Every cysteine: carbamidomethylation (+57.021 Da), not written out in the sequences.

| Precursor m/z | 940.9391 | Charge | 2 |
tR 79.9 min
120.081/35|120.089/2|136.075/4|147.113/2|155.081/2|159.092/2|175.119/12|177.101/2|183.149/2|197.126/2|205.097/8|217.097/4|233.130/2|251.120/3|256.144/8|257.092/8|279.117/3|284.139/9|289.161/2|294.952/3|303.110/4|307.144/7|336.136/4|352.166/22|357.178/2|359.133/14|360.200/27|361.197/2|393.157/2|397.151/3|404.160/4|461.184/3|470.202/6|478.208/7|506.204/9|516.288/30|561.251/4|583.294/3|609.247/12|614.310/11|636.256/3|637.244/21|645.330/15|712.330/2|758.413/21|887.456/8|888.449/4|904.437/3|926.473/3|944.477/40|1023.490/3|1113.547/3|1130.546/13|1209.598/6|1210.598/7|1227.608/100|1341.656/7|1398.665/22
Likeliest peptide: FGFMGNPWGELEGVANR
How sure: confident, 99%
Next best: -
Modifications: none | Formula: C85H121N23O24S | Calculated mass: 1879.8676 Da | Precursor mass error: -2.1 ppm | Explained intensity: 83% | Bonds covered: 14 of 16 | From protein: Glycine--tRNA ligase (glyQS, P9WFV7) | Location: 275-291 | Precursor neutral mass: 1879.864 Da | Order taken from the database: F1-G2, G13-V14
Interpreted peaks:
175.119 y1 +R
289.161 y2 +N
360.200 y3 +A
516.288 y5 +GV
645.330 y6 +E
758.413 y7 +L
887.456 y8 +E
944.477 y9 +G
1130.546 y10 +W
1227.608 y11 +P
614.310 y11(2+)
1341.656 y12 +N
1398.665 y13 +G
205.097 b2 +FG
352.166 b3 +F
926.473 y9-18
1113.547 y10-17
1209.598 y11-18
1210.598 y11-17
636.256 b6-18
637.244 b6-17
177.101 a2
251.120 internal FM-28
256.144 internal PW-28
279.117 internal FM
284.139 internal PW
303.110 internal MGN
336.136 internal GFM
357.178 internal EGVA
393.157 internal GFMG
470.202 internal PWGE
583.294 internal PWGEL
712.330 internal PWGELE
120.081 immonium F
159.092 immonium W
361.197 y3+i
888.449 y8+i

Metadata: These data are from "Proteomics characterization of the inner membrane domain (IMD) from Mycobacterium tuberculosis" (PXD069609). The sample was taken from Mycobacterium tuberculosis TBR27. The sample: material: inner membrane domain fraction; medium: Middlebrook 7H9 with OADC. Protein digestion was performed with trypsin. Acquired on Q Exactive.